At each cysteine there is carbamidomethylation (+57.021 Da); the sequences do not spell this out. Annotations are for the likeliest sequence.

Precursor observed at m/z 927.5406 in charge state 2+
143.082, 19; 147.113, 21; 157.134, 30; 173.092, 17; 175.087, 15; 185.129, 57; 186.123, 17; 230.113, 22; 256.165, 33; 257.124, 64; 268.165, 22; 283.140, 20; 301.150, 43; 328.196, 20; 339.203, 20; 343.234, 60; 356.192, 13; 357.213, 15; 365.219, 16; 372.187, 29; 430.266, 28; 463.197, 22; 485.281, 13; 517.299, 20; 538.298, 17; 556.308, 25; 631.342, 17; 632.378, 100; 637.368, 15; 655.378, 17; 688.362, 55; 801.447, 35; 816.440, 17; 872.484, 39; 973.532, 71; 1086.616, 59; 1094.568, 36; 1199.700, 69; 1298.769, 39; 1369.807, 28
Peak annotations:
- y1, 147.113
- a2, 157.134
- int. AT, 173.092
- b2, 185.129
- int. TQ, 230.113
- b3, 256.165
- int. ATQ-H2O, 283.140
- int. ATQ, 301.150
- b4-H2O, 339.203
- y3, 343.234
- int. ALGN, 356.192
- b4, 357.213
- int. ATQA, 372.187
- y4, 430.266
- y5, 517.299
- b6-H2O, 538.298
- b6, 556.308
- y6, 631.342
- b7-H2O, 637.368
- b7, 655.378
- y7, 688.362
- y8, 801.447
- y9, 872.484
- y10, 973.532
- y11, 1086.616
- y12, 1199.700
- y13, 1298.769
- y14, 1369.807
Rank 1: ALATQAVLLTALGNSSPVK, high
Formula: C82H144N22O26
Calculated mass: 1853.0622 Da
Precursor mass error: +2.4 ppm
Explained intensity: 72%
Cleavages seen: 16 of 18
Source protein: Peptidase M16 N-terminal domain-containing protein (ucr-2.2, Q22370)
Position in protein: 266-284
Taxon: Caenorhabditis elegans

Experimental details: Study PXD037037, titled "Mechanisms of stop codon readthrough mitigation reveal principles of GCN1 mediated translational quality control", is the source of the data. Organisms in this study: Caenorhabditis elegans and Homo sapiens. Digestion of the proteins employed trypsin. Instrument: Q Exactive HF; fragmentation: HCD.